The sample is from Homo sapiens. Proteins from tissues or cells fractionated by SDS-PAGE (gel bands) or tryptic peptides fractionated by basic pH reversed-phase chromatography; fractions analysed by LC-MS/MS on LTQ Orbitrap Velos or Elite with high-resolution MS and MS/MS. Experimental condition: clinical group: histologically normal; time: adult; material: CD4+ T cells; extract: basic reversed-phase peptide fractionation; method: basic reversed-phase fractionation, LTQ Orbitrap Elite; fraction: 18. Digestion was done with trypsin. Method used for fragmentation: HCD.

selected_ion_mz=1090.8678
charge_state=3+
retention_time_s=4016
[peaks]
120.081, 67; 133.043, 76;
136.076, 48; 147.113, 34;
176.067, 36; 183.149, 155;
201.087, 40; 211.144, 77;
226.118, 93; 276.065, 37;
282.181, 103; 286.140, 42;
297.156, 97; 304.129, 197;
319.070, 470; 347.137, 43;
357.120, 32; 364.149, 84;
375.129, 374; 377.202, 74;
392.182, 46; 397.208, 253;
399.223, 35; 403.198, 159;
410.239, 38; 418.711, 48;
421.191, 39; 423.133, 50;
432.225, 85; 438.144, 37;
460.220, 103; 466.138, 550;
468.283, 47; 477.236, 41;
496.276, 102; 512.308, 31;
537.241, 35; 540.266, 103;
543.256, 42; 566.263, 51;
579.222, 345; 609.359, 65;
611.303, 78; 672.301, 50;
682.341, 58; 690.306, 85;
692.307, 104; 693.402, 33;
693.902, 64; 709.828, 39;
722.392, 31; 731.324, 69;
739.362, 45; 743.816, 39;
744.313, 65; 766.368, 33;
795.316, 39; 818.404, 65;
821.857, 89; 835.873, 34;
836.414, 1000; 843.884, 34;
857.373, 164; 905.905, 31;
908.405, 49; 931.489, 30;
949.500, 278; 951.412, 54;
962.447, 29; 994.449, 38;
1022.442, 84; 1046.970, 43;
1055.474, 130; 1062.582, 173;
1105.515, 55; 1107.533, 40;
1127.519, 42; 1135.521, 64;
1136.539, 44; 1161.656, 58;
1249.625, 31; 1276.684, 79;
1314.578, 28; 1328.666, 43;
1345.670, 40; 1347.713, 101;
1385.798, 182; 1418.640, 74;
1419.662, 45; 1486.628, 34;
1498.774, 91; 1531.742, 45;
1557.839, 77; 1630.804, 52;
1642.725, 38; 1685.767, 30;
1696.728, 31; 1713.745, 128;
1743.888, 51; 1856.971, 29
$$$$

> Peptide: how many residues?
Peptide length = 30 residues.

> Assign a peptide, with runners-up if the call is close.
#1 [Carbamyl]-DC[Carbamidomethyl]FIIYQGHHGDVGAPIADVILPGAAYTEK [99%]

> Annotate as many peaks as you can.
836.414 y8; 466.138 b3; 319.070 b2; 579.222 b4; 949.500 y9; 397.208 int. PIAD; 1062.582 y10; 857.373 b15++; 183.149 int. PI-CO; 1055.474 b19++; 1713.745 b15; 692.307 b5; 460.220 int. PGAAY; 540.266 y4; 282.181 int. API; 496.276 int. PIADV; 1347.713 y13; 297.156 int. PGAA; 226.118 int. GAP; 821.857 b14++; 1022.442 b8-H2O; 1276.684 y12; 611.303 y5; 1557.839 y15; 211.144 int. PI; 133.043 imm. C(cam); 377.202 y3; 120.081 imm. F; 744.313 b12++ isotope; 818.404 y8-H2O; 609.359 int. PIADVI; 682.341 y6; 1161.656 y11; 136.076 imm. Y; 418.711 y8++; 739.362 y7; 1046.970 b19-NH3++; 286.140 int. ADV; 743.816 b12++; 421.191 int. C[Carbamidomethyl]FI; 1642.725 b14; 438.144 a3; 399.223 int. IADV; 1486.628 b12; 147.113 y1; 905.905 b16++; 722.392 y14-NH3++; 1696.728 b15-NH3; 931.489 y9-H2O; 962.447 b17++; 1314.578 b10

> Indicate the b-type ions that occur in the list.
b2, b3, b4, b5, b10, b12, b14, b15, b16, b17 and b19.